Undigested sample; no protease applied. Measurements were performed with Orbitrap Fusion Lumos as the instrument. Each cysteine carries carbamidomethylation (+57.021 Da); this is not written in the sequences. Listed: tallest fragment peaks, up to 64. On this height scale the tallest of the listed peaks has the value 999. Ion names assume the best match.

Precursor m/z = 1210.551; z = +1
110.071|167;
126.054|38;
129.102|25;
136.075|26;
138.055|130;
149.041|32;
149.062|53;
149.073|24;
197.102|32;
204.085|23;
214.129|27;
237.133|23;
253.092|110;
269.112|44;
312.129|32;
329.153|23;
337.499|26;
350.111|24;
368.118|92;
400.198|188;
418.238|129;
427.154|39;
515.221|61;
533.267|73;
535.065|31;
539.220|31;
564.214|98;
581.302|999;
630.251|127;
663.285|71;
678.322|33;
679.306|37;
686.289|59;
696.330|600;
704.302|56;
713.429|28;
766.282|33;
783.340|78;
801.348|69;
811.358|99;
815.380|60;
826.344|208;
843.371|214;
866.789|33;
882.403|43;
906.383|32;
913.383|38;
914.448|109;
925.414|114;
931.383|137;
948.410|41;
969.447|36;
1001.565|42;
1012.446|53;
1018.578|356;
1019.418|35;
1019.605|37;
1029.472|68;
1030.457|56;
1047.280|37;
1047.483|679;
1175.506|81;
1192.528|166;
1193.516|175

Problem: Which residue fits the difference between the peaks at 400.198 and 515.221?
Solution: It works out to 115.023, which fits aspartate (D) (residue mass 115.027).

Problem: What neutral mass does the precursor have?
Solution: The expression (m/z − 1.00728) × 1 evaluates to 1209.544 Da.

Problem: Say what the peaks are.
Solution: 110.07 [H immonium]; 136.08 [Y immonium]; 214.13 [internal-GR]; 237.13 [internal-VH]; 253.09 [internal-HD]; 269.11 [y2]; 329.15 [internal-DGR]; 368.12 [internal-HDD]; 400.20 [b3]; 515.22 [b4]; 581.30 [y5]; 630.25 [b5]; 678.32 [y6-H2O]; 679.31 [y6-NH3]; 696.33 [y6]; 811.36 [y7]; 815.38 [a7]; 826.34 [b7-NH3]; 843.37 [b7]; 925.41 [b8-NH3]; 931.38 [y8-NH3]; 948.41 [y8]; 1012.45 [b9-NH3]; 1029.47 [b9]; 1030.46 [y9-NH3]; 1047.48 [y9]; 1192.53 [precursor-H2O]; 1193.52 [precursor-NH3]

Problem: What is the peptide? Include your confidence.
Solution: YVHDDGRVSY
Confidence: near certain

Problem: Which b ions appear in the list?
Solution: b3, b4, b5, b7 and b9.

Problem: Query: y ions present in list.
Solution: y2, y5, y6, y7, y8 and y9.

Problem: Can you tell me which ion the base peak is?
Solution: m/z 581.302 corresponds to y5, i.e. the last 5 residues (GRVSY), charge 1+.

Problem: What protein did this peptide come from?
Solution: Glia maturation factor gamma (GMFG, O60234, Homo sapiens), residues 75 to 84.